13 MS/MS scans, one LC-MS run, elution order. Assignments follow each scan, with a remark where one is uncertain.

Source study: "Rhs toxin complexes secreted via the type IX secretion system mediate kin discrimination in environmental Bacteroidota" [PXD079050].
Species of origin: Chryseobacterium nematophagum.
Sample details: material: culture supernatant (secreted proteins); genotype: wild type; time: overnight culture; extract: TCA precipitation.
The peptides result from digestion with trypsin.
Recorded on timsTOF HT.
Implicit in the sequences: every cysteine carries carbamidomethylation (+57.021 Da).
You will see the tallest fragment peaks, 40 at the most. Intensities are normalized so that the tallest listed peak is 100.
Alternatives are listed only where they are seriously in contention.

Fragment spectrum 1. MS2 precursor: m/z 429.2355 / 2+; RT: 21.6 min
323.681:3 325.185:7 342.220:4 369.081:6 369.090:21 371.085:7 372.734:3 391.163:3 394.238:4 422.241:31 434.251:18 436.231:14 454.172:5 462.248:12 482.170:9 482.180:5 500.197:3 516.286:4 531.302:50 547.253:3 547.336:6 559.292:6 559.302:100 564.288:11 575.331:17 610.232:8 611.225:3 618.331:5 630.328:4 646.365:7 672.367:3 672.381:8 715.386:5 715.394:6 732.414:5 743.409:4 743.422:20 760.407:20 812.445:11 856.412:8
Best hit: NAIHKM(+15.99)K
Chance of being right: 0.95
Formula: C36H64N12O10S
Source protein: Uncharacterized protein (D1631_17080, A0A3M7TLQ4)
Fragment matches:
y3 +KM(+15.99)K	422.241
y4 +H	559.302
y5 +I	672.381
y6 +A	743.422
b4	436.231

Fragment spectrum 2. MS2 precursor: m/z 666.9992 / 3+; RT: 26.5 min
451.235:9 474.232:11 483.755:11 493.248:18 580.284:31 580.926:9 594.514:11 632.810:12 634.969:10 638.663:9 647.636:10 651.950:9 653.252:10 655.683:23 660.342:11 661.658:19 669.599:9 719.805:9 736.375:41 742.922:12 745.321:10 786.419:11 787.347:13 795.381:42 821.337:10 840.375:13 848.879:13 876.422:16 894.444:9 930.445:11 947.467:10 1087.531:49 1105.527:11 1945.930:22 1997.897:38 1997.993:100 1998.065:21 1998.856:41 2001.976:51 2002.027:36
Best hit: VTGHINNPNGTVNTSFNGR
Chance of being right: 0.90
Formula: C83H131N29O29
Source protein: Gingipain domain-containing protein (D1632_07895, A0A3M7L9W7)
Fragment matches:
y4	493.248
y5 +S	580.284
y7 +NT	795.381
y8 +V	894.444
b7	736.375
b9 +PN	947.467
b9^2	474.232
b11 +GT	1105.527
y8-H2O	876.422
b9-NH3	930.445
b11-H2O	1087.531

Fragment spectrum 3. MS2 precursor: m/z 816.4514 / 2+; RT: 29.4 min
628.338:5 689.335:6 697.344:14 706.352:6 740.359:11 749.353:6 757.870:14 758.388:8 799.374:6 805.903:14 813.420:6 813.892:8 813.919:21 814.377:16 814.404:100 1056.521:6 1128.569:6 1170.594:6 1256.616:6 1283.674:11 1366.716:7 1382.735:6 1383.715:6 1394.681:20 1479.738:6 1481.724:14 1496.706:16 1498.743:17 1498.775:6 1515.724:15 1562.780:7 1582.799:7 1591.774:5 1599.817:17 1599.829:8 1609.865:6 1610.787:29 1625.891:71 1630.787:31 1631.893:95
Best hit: NAKNIKVTITDMAGR
Chance of being right: 0.60
Close rivals: something else (0.40)
Fragment matches:
b13-H2O	1382.735
b13-NH3	1383.715
prec	1631.893

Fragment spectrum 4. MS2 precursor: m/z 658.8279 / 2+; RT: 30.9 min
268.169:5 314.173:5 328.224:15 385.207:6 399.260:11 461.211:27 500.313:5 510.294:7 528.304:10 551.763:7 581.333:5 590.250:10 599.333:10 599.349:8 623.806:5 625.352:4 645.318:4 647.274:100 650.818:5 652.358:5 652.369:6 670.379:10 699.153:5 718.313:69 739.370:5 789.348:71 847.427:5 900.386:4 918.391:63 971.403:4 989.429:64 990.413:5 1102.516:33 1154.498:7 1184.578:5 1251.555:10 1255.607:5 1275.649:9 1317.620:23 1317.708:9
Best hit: TLLAEAAGEGGDGR
Chance of being right: 0.99
Formula: C53H89N17O22
Source protein: Gliding motility lipoprotein GldK (gldK, A0A3M7L8S6)
Fragment matches:
y5	461.211
y6 +E	590.250
y7 +G	647.274
y8 +A	718.313
y9 +A	789.348
y10 +E	918.391
y11 +A	989.429
y12 +L	1102.516
y12^2	551.763
b3 +TLL	328.224
b4 +A	399.260
b5 +E	528.304
b6 +A	599.333
b7 +A	670.379
y10-H2O	900.386
b5-H2O	510.294
b6-H2O	581.333
b7-H2O	652.369
internal-LAE	314.173
internal-LAEA	385.207

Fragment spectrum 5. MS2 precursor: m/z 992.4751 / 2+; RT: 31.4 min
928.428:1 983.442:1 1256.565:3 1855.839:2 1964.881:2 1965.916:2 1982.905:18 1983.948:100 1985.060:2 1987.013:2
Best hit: GVDRDKESGVFYYTYGK
Chance of being right: 0.60
Close rivals: something else (0.40)
Fragment matches:
prec	1983.948

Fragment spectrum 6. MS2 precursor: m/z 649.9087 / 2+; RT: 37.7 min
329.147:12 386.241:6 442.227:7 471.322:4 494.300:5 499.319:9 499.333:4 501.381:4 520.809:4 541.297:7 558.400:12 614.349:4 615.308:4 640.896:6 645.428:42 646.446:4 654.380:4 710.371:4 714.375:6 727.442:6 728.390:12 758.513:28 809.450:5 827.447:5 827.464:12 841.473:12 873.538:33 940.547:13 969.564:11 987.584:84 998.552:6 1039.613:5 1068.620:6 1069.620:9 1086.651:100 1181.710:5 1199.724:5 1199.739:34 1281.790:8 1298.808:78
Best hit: VLVNDISGKLIK
Chance of being right: 0.99
Formula: C59H107N15O17
Fragment matches:
y4	501.381
y5 +G	558.400
y6 +S	645.428
y7 +I	758.513
y8 +D	873.538
y9 +N	987.584
y9^2	494.300
y10 +V	1086.651
y11 +L	1199.739
b5	541.297
b6 +I	654.380
b10	1039.613
y9-H2O	969.564
y10-NH3	1069.620
y11-H2O	1181.710
prec-H2O^2	640.896
prec	1298.808
internal-VND	329.147
internal-ISGK	386.241
internal-LVND	442.227

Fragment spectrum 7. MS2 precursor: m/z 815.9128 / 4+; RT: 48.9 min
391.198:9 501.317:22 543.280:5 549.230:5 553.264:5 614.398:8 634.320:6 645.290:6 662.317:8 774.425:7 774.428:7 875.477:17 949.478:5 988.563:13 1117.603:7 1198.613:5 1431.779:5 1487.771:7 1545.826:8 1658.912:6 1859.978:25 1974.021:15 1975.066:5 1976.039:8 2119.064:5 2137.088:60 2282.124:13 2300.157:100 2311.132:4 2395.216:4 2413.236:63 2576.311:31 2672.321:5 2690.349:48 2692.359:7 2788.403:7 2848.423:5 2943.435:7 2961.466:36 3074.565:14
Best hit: GEIDGVNYLYYNNSINKWELTCIPTKR
Chance of being right: 0.99
Formula: C146H222N38O45S
Fragment matches:
y4	501.317
y5 +I	614.398
y6 +C	774.428
y7 +T	875.477
y8 +L	988.563
y9 +E	1117.603
y11 +KW	1431.779
y12 +N	1545.826
y13 +I	1658.912
y15 +NS	1859.978
y16 +N	1974.021
y17 +Y	2137.088
y18 +Y	2300.157
y19 +L	2413.236
y20 +Y	2576.311
y21 +N	2690.349
y23^3 +GV	949.478
y24 +D	2961.466
y25 +I	3074.565
y17-H2O	2119.064
y18-H2O	2282.124
y19-H2O	2395.216
y19-NH3^2	1198.613
y21-H2O	2672.321
y24-H2O	2943.435
b6-H2O	553.264
internal-NYL	391.198

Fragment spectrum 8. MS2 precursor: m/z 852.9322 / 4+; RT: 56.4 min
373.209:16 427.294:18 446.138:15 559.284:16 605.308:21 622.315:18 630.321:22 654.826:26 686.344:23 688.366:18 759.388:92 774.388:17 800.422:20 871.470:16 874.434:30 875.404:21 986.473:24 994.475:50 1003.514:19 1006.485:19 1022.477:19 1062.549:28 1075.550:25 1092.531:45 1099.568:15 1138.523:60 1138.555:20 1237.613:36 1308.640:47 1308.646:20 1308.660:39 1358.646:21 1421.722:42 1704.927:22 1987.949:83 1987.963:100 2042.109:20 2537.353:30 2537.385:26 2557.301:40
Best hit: SFVAERPYGMVAIPAGSFVAGLADQDPTSTPEK
Chance of being right: 0.60
Close rivals: something else (0.40)
Fragment matches:
y3 +PEK	373.209
y7	759.388
y13	1358.646
y20	1987.963
y20^2	994.475
b10	1138.523
b11 +V	1237.613
b12 +A	1308.640
b12^2	654.826
b13 +I	1421.722
internal-PAGSFV	559.284

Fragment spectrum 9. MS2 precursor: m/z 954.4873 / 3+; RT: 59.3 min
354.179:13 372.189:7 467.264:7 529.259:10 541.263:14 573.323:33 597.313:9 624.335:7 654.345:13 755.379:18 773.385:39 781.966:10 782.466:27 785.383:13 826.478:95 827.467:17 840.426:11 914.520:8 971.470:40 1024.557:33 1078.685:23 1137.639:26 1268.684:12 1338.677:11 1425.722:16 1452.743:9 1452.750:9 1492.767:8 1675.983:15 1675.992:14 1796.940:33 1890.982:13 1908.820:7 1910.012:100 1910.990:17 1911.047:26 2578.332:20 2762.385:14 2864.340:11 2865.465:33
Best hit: VPSPGESITEVEIATWLVKDGDYVEK
Chance of being right: 0.60
Close rivals: something else (0.40)
Fragment matches:
y12	1452.743
y23	2578.332
y25 +PS	2762.385
b13	1338.677
b15-H2O	1492.767
b18-H2O	1890.982

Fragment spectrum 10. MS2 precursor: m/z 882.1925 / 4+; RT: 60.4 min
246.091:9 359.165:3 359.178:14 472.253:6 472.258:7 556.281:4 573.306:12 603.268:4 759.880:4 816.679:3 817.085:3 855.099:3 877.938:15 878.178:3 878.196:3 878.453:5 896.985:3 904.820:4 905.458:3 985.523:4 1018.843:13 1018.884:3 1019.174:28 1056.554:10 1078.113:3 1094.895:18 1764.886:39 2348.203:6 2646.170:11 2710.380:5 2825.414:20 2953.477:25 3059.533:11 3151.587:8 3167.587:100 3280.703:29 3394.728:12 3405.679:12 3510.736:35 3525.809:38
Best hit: MNILTENFNTPYHSAPFNIIKNEDFLPAFK
Chance of being right: 0.90
Formula: C164H241N39O46S
Fragment matches:
y15^2	896.985
y20	2348.203
y21^3 +T	817.085
y22^3 +N	855.099
y23 +F	2710.380
y25 +EN	2953.477
y26^3 +T	1018.843
y27 +L	3167.587
y28 +I	3280.703
y29 +N	3394.728
b2 +MN	246.091
b3 +I	359.178
b4 +L	472.258
b5 +T	573.306
b5-NH3	556.281
prec-NH3^4	877.938
internal-PFNI	472.253
prec-NH3^4+i	878.196
prec-NH3^4+2i	878.453
y26^3+i	1019.174

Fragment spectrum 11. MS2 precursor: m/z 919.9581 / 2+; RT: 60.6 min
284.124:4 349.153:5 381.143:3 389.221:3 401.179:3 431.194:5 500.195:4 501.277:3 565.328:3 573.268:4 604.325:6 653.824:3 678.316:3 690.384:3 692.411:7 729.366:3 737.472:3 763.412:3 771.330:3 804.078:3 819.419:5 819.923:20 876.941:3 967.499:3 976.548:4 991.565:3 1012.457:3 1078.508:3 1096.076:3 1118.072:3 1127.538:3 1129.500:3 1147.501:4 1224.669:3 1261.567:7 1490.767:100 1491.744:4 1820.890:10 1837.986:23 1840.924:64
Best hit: SNFPADTDWLKEIFR
Chance of being right: 0.90
Formula: C85H123N21O25
Source protein: SusC/RagA family TonB-linked outer membrane protein (D1632_13015, A0A3M7L928)
Fragment matches:
y5	692.411
y7 +WL	991.565
y9^2 +TD	604.325
y12 +PAD	1490.767
y13^2 +F	819.419
b3 +SNF	349.153
b10	1147.501
b10-H2O	1129.500
internal-PAD	284.124
internal-FPAD	431.194
internal-PADTD	500.195

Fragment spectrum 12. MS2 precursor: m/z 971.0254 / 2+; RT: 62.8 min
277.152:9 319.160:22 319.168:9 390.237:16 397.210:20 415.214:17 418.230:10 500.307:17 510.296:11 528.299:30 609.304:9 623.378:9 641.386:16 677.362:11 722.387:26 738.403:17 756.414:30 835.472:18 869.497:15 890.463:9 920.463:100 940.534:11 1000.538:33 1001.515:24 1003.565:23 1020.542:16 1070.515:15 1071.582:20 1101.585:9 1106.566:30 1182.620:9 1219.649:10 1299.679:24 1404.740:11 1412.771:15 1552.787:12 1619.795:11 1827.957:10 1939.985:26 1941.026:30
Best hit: LYIFGQLSVPMQFGNVK
Chance of being right: 0.90
Formula: C92H141N21O23S
Fragment matches:
y8	920.463
y10 +SV	1106.566
y11 +L	1219.649
y13 +GQ	1404.740
y16 +YIF	1827.957
b2 +LY	277.152
b3 +I	390.237
b6 +FGQ	722.387
b7 +L	835.472
b9-H2O	1003.565
b10-NH3	1101.585
prec	1941.026

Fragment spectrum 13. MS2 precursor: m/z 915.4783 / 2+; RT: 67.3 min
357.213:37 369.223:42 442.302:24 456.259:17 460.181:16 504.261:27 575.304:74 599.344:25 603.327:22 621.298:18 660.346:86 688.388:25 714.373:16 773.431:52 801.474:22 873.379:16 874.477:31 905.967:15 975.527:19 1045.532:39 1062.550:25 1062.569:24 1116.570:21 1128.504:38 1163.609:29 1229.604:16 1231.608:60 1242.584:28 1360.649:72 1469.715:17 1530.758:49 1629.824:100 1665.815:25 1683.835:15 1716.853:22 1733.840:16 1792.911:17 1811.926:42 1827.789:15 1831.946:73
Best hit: LSVGIEDAEDLIADLEK
Chance of being right: 0.99
Formula: C79H132N18O31
Fragment matches:
y4	504.261
y5 +A	575.304
y6 +I	688.388
y7 +L	801.474
y9 +ED	1045.532
y10 +A	1116.570
y11 +D	1231.608
y12 +E	1360.649
y14 +GI	1530.758
y15 +V	1629.824
y16 +S	1716.853
b4	357.213
b6 +IE	599.344
b7 +D	714.373
b16	1683.835
b16-H2O	1665.815
Further peaks fit a co-eluting peptide: IGMGTNSPDPSAILDLTSTTLGFSPPR (3+, m/z 915.80): y3 369.223, y4 456.259, y5 603.327, y6 660.346, y7 773.431, b9 873.379, y8 874.477, y9 975.527, b12 1128.504, y11 1163.609